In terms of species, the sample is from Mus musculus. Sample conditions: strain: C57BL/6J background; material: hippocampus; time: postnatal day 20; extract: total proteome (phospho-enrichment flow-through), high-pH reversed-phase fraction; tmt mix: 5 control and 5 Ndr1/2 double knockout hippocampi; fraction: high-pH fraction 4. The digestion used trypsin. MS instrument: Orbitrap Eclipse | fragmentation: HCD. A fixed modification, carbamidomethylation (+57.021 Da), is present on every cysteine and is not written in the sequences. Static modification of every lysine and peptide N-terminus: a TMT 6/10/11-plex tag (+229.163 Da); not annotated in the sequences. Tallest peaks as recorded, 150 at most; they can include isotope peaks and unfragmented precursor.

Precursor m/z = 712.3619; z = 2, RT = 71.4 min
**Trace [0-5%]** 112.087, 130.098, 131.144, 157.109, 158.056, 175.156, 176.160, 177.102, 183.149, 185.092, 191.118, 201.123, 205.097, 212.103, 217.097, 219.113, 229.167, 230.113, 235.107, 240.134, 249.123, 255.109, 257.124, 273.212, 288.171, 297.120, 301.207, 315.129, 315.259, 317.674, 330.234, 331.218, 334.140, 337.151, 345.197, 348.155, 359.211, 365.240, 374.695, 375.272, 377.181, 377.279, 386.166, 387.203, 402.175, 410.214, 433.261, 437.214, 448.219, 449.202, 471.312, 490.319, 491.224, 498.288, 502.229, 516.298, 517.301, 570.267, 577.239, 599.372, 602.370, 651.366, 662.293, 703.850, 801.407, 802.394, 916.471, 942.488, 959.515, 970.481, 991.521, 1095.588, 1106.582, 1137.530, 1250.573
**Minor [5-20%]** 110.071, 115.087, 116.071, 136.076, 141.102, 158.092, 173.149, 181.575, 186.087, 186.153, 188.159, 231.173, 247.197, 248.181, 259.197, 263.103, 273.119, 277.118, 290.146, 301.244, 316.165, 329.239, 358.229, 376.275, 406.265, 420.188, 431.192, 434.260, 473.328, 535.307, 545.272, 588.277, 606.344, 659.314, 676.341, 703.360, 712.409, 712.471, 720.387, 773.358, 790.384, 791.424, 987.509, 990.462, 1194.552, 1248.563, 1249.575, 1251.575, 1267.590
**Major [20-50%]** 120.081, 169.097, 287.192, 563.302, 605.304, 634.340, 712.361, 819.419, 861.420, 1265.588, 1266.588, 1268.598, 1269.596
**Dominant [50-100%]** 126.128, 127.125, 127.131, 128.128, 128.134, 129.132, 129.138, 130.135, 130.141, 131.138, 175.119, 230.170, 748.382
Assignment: GFEANAPAFDR (secure)
Modifications: only the fixed ones; Calculated monoisotopic mass: 1422.7095 Da; Error: -0.2 ppm; Share of listed intensity explained: 77%; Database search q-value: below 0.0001; From protein: Synaptojanin-1 (Synj1, Q8CHC4); Protein's organism: Mus musculus; Precursor neutral mass: 1422.709 Da; Order not shown by the fragments: none
What each peak is:
cleaved tag 230.170
reporter 126.128
reporter 130.135
y1 175.119
b5 748.382
reporter 127.125
reporter 128.128
reporter 129.132
reporter 129.138
reporter 128.134
reporter 127.131
reporter 131.138
reporter 130.141
b3 563.302
precursor^2 712.361
b6 819.419
b4 634.340
Imm-F 120.081
y8 861.420
b1 287.192
internal AP 169.097
y5 605.304
y5-17 588.277
internal PAFD 431.192
a2 406.265
b2 434.260
a6 791.424
a3 535.307
y1-17 158.092
a5 720.387
y2-17 273.119
y3-17 420.188
y6 676.341
internal AP-28 141.102
a1 259.197
internal PAF 316.165
b8 987.509
a4 606.344
y7 790.384
y2 290.146
y9 990.462
cleaved tag iso1 231.173
precursor-18^2 703.360
y7-17 773.358
internal FE 277.118
y6-17 659.314
internal FD 263.103
internal AN 186.087
y10 1137.530
y3 437.214
b7 916.471
a8 959.515
Imm-R-17 112.087
internal AFD 334.140
internal FD-28 235.107
internal APA 240.134
b6-17 802.394
internal ANA 257.124
internal FE-28 249.123
internal FEA 348.155
y4-17 491.224
b6-18 801.407
internal AF-28 191.118
internal EAN 315.129
internal AF 219.113
reporter 131.144
internal EANA 386.166
b8-17 970.481
internal EAN-18 297.120
internal APAF 387.203
y1-18 157.109
precursor-17^2 703.850